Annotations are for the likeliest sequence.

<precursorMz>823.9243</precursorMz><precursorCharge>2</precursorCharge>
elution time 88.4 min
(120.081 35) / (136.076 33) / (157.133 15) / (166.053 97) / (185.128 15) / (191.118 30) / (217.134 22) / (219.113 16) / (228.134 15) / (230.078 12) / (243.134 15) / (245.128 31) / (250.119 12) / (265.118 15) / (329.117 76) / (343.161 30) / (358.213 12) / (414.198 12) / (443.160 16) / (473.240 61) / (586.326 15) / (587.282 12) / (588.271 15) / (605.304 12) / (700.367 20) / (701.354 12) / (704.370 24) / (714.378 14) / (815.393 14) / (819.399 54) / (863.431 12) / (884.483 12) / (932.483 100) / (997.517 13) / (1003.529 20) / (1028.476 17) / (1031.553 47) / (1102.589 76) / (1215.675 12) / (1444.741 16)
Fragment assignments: imm(F) 120.081 | imm(Y) 136.076 | y2-H2O 243.134 | b4 343.161 | b9 997.517
Proposed sequence: AEAAIYHLQLFEEL (60%)
Measured neutral mass: 1645.834 Da
Looks chimeric with: AFNSGKVDIVAINDPFIDLNYM[+15.9949] (3+, m/z 824.74): y1 166.053 | b2 219.113 | y2 329.117 | y3 443.160 | b6 605.304 | b7 704.370 | b8 819.399 | b9 932.483 | y8 1028.476 | b10 1031.553 | b11 1102.589 | b12 1215.675 | b14 1444.741

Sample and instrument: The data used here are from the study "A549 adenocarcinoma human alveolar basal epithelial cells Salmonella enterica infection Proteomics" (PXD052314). Organisms in this study: Escherichia coli and Homo sapiens. Experimental condition: strain: A549; material: cells. Digestion enzyme: none used. Precursors were fragmented using HCD; instrument: Orbitrap Exploris 480.